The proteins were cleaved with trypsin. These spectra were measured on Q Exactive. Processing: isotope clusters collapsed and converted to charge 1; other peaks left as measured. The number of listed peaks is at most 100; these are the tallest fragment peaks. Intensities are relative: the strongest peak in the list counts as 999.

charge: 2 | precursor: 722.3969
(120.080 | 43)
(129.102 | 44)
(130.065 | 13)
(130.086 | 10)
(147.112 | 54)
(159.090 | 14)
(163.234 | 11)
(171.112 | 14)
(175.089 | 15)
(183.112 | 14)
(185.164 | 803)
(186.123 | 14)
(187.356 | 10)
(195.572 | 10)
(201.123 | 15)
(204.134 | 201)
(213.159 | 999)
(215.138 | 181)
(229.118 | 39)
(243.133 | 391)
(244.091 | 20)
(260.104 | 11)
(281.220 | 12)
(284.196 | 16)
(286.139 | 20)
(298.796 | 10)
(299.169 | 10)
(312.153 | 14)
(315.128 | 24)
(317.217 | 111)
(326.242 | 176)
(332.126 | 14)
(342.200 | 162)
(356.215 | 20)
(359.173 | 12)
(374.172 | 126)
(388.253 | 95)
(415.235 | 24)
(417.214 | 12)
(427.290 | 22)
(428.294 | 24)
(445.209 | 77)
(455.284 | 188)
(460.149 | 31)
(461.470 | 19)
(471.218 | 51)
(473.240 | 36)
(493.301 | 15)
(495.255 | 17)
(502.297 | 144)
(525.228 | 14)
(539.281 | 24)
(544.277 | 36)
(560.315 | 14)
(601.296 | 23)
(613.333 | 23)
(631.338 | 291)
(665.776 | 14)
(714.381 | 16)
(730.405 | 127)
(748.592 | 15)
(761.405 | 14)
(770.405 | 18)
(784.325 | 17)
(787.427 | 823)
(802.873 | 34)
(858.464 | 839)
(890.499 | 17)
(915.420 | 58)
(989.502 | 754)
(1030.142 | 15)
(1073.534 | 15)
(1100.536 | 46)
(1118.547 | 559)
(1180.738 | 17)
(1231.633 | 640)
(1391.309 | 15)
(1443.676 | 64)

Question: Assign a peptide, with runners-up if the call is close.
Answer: IVLEMAGVENALGK
Reliability: almost certain, 99%
Other possibilities: -

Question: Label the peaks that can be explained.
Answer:
b2: 213.159
y9: 858.464
y8: 787.427
a2: 185.164
y10: 989.502
y12: 1231.633
y11: 1118.547
LE internal: 243.133
y6: 631.338
y2: 204.134
b4: 455.284
LE-CO internal: 215.138
b3: 326.242
VLE internal: 342.200
y5: 502.297
y7: 730.405
LEM internal: 374.172
y3: 317.217
y4: 388.253
LEMA internal: 445.209
y1: 147.112
y11-H2O: 1100.536
y1-H2O: 129.102
VE internal: 229.118
VLEM internal: 473.240
ENA internal: 315.128
y6-H2O: 613.333
a4: 427.290
EN internal: 244.091
GVE internal: 286.139
y8-NH3: 770.405
y10++: 495.255
b7: 714.381
VE-CO internal: 201.123
LG internal: 171.112
y2-H2O: 186.123
EMA internal: 332.126
MAGV internal: 359.173
MAG internal: 260.104
y1-NH3: 130.086
NAL internal: 299.169

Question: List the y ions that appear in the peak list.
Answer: y1, y2, y3, y4, y5, y6, y7, y8, y9, y10, y11 and y12.

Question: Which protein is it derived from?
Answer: Small ribosomal subunit protein uS5c (rps5, P93014), residues 250 to 263; the same sequence is also encoded elsewhere (other genes: 1).